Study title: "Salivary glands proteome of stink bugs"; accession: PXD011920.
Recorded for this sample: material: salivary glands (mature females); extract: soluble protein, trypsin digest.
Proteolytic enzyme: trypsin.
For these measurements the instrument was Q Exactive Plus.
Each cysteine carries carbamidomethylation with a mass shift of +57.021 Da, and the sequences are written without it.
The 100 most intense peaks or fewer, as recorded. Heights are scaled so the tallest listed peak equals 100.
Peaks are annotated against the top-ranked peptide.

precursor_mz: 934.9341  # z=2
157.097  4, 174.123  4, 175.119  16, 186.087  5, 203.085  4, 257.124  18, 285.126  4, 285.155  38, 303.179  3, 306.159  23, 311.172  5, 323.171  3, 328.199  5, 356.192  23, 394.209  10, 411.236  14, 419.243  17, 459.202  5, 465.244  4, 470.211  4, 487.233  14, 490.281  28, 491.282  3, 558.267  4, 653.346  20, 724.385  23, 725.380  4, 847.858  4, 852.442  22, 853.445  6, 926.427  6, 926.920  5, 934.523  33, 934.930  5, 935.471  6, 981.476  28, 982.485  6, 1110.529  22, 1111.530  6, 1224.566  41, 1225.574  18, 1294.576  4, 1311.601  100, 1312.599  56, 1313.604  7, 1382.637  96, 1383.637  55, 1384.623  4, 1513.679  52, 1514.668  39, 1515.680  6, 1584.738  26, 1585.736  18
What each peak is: 157.097 [b2] | 175.119 [y1] | 186.087 [internal-GQ] | 203.085 [internal-AM] | 257.124 [internal-GQA] | 285.155 [b3] | 306.159 [y2] | 328.199 [a4] | 356.192 [b4] | 419.243 [y3] | 470.211 [b5-NH3] | 487.233 [b5] | 490.281 [y4] | 491.282 [y4 13C] | 558.267 [b6] | 653.346 [y5] | 724.385 [y6] | 852.442 [y7] | 853.445 [y7 13C] | 926.427 [p-NH3^2+] | 934.930 [p^2+] | 981.476 [y8] | 982.485 [y8 13C] | 1110.529 [y9] | 1111.530 [y9 13C] | 1224.566 [y10] | 1225.574 [y10 13C] | 1294.576 [y11-NH3] | 1311.601 [y11] | 1312.599 [y11 13C] | 1313.604 [y11 13C2] | 1382.637 [y12] | 1383.637 [y12 13C] | 1513.679 [y13]
Top hit: VGQAMASNEEQAYAIMR [0.99]
Formula: C77H125N23O27S2 | Monoisotopic mass: 1867.8557 Da | Error: -1.1 ppm | Backbone bonds with an ion: 15 of 16 | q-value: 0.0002 | Precursor neutral mass: 1867.854 Da